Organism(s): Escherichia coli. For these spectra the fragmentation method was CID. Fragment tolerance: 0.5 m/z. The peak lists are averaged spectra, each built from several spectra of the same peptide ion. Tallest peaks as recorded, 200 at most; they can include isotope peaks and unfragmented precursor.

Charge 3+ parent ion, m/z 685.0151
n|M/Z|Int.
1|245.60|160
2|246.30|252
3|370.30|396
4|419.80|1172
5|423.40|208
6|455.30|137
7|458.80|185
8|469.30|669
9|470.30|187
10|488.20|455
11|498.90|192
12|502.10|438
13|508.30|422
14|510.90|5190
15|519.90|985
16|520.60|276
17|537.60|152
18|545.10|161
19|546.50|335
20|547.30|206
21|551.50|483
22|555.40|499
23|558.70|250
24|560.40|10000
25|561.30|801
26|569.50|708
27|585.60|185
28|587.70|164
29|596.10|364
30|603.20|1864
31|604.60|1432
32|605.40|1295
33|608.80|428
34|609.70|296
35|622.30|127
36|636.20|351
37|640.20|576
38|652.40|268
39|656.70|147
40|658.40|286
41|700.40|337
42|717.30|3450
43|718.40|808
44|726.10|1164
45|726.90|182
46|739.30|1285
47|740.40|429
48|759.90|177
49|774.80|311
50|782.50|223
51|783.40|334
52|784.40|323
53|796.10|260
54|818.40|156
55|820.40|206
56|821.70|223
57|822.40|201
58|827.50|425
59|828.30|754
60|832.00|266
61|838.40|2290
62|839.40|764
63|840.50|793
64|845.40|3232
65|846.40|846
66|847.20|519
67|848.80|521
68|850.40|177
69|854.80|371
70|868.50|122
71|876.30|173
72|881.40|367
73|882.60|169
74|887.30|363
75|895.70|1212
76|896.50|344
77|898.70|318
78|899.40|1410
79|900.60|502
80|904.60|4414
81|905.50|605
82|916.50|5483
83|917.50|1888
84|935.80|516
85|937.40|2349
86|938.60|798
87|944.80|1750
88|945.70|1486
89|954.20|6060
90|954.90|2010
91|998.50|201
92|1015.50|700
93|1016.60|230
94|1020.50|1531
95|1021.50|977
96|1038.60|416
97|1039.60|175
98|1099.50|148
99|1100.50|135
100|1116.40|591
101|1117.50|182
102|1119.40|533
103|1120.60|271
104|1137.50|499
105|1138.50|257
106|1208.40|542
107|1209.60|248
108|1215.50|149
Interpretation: HSQASEVVVTVAQNDNQVK
Certainty: confident, 99%
Mods: none
Formula: C85H141N27O32
Monoisotopic mass: 2052.0236 Da
Share of listed intensity explained: 73%
Cleavages seen: 13 of 18
Organism: Escherichia coli
Peaks accounted for: b(8)^2 at 419.80, b(9)^2 at 469.30, y(4) at 488.20, y(9)^2 at 508.30, b(10)-H2O^2 at 510.90, b(10)^2 at 519.90, y(10)^2 at 558.70, b(11)-H2O^2 at 560.40, y(5) at 603.20, b(12)^2 at 604.60, b(6) at 640.20, y(6) at 717.30, y(6) 13C at 718.40, b(14)^2 at 726.10, b(7) at 739.30, b(7) 13C at 740.40, b(15)^2 at 783.40, b(8)-H2O at 820.40, y(7)-NH3 at 828.30, b(8) at 838.40, b(8) 13C at 839.40, b(16)^2 at 840.50, y(7) at 845.40, y(7) 13C at 846.40, b(17)-H2O^2 or b(17)-NH3^2 at 895.70, y(8)-NH3 at 899.40, y(8)-NH3 13C at 900.60, b(17)^2 at 904.60, y(8) at 916.50, y(8) 13C at 917.50, b(9) at 937.40, b(9) 13C at 938.60, b(18)^2 at 954.20, y(9) at 1015.50, y(9) 13C at 1016.60, b(10)-H2O at 1020.50, b(10)-H2O 13C at 1021.50, b(10) at 1038.60, b(10) 13C at 1039.60, b(11) at 1137.50, b(11) 13C at 1138.50